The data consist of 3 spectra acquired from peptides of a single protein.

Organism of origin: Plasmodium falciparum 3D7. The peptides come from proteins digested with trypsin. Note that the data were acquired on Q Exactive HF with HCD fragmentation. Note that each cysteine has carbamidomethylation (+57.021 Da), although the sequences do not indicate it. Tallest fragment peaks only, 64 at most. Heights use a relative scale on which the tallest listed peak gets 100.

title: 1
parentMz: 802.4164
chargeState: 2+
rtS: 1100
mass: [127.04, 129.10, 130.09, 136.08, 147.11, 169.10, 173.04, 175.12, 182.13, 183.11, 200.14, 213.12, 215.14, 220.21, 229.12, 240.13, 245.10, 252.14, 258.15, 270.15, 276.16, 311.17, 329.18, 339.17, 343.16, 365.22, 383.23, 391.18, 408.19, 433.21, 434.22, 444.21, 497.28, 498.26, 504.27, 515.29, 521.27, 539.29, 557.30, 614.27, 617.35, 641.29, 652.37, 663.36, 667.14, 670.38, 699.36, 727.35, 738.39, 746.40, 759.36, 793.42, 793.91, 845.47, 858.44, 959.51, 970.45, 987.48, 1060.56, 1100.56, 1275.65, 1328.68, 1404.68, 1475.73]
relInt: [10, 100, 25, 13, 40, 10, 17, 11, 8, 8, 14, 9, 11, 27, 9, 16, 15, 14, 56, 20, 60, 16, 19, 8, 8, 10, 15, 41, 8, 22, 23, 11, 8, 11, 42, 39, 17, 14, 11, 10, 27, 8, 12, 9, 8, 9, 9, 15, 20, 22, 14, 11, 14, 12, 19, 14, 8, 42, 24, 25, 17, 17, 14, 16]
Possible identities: {"KAESQTNVEILDEK": 0.99}
Ions assigned: 147.11 = y1+; 276.16 = y2+; 391.18 = y3+; 504.27 = y4+; 617.35 = y5+; 746.40 = y6+; 845.47 = y7+; 959.51 = y8+; 1060.56 = y9+; 1275.65 = y11+; 1404.68 = y12+; 1475.73 = y13+; 200.14 = b2+; 329.18 = b3+; 759.36 = b7+; 858.44 = b8+; 987.48 = b9+; 1100.56 = b10+; 1328.68 = b12+; 129.10 = y1-H2O+; 130.09 = y1-NH3+; 258.15 = y2-H2O+; 182.13 = b2-H2O+; 183.11 = b2-NH3+; 311.17 = b3-H2O+; 970.45 = b9-NH3+; 793.42 = parent-H2O++; 793.91 = parent-NH3++; 229.12 = internal-VE; 343.16 = internal-NVE; 444.21 = internal-TNVE

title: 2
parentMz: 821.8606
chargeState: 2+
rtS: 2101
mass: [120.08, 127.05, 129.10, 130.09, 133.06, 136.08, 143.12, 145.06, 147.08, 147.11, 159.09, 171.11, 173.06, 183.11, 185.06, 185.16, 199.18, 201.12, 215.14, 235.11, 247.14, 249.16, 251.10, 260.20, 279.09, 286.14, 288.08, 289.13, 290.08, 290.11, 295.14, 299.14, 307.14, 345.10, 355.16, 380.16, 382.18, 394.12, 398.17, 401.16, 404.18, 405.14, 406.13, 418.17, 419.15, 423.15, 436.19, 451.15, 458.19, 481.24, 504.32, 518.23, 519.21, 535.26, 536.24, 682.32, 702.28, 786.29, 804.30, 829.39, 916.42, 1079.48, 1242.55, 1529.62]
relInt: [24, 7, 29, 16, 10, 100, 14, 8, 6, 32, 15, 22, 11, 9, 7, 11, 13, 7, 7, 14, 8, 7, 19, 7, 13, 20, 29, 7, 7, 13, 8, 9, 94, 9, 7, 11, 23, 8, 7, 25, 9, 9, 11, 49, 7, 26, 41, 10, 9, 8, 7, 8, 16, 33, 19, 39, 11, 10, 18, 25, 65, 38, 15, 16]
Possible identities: {"IGDDYYSFFVECK": 0.99}
Ions assigned: 147.11 = y1+; 307.14 = y2+; 436.19 = y3+; 535.26 = y4+; 682.32 = y5+; 829.39 = y6+; 916.42 = y7+; 1079.48 = y8+; 1242.55 = y9+; 1529.62 = y12+; 171.11 = b2+; 286.14 = b3+; 401.16 = b4+; 129.10 = y1-H2O+; 130.09 = y1-NH3+; 418.17 = y3-H2O+; 518.23 = y4-NH3+; 143.12 = a2+; 145.06 = internal-GD-CO; 173.06 = internal-GD; 235.11 = internal-SF; 247.14 = internal-FV; 251.10 = internal-YS; 279.09 = internal-DY; 288.08 = internal-GDD; 290.08 = internal-EC; 295.14 = internal-FF; 380.16 = internal-YSF-H2O; 382.18 = internal-SFF; 394.12 = internal-DDY; 398.17 = internal-YSF; 451.15 = internal-GDDY; 481.24 = internal-SFFV; 120.08 = imm. F; 136.08 = imm. Y

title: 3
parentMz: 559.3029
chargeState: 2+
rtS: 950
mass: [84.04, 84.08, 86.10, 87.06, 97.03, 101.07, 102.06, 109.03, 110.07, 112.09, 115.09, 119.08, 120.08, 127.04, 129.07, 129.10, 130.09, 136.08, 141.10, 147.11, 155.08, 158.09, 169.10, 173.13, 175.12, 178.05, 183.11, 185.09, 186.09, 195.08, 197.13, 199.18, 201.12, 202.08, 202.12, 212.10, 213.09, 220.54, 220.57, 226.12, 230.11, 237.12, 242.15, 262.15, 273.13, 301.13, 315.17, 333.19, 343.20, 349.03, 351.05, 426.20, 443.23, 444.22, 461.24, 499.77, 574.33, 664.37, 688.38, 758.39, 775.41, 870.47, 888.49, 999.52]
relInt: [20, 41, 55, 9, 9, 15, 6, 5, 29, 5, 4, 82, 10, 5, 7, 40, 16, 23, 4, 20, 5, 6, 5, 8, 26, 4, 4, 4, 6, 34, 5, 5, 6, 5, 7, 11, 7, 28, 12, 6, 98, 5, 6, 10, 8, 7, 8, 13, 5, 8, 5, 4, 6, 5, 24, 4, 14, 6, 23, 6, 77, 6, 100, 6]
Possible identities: {"TQLSNIQASR": 0.99}
Ions assigned: 175.12 = y1+; 262.15 = y2+; 333.19 = y3+; 461.24 = y4+; 574.33 = y5+; 688.38 = y6+; 775.41 = y7+; 888.49 = y8+; 230.11 = b2+; 343.20 = b3+; 158.09 = y1-NH3+; 443.23 = y4-H2O+; 444.22 = y4-NH3+; 870.47 = y8-H2O+; 999.52 = y9-NH3+; 499.77 = y9-H2O++; 212.10 = b2-H2O+; 213.09 = b2-NH3+; 202.12 = a2+; 173.13 = internal-LS-CO; 183.11 = internal-LS-H2O; 201.12 = internal-LS; 202.08 = internal-SN; 242.15 = internal-QL; 315.17 = internal-LSN; 84.04 = imm. Q-NH3; 86.10 = imm. L/I; 87.06 = imm. N; 101.07 = imm. Q; 112.09 = imm. R-NH3

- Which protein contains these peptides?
  T-complex protein 1 subunit gamma (PF3D7_1229500, Q8I5C4).

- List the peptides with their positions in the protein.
  TQLSNIQASR (23-32), KAESQTNVEILDEK (251-264), IGDDYYSFFVECK (357-369).

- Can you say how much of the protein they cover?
  The peptides include 37 of the 542 residues of the protein (7%).